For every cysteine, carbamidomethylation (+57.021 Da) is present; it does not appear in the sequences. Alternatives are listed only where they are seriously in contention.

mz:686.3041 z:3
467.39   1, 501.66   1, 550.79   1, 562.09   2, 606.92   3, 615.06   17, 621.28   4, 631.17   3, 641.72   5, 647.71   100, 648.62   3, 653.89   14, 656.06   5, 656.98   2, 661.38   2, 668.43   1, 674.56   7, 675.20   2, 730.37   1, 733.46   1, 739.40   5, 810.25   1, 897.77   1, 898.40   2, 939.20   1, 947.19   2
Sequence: EGNHAAS(+79.97)PLS(+79.97)LSSEKIEK (moderate); alternatively EGNHAAS(+79.97)PLSLS(+79.97)SEKIEK (very weak)
Too few site-determining ions to place the modification firmly.
Protein: Synaptonemal complex protein 2 (Sycp2, Q9CUU3)
Residues: 1226-1243
Species: Mus musculus
Fragment ions, assuming the first: 606.92 (y11-H3PO4 2+) | 656.06 (y11 2+) | 739.40 (y12 2+)

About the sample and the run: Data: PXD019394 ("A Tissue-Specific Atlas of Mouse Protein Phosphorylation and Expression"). Sample species: Mus musculus. Sample details: run type: fraction series; material: testis; extract: phosphopeptides, SCX-IMAC enrichment; fraction: 9. Cleaved with trypsin. Measured on LTQ Orbitrap (CID). Expect fragment mass errors of up to 0.5 m/z.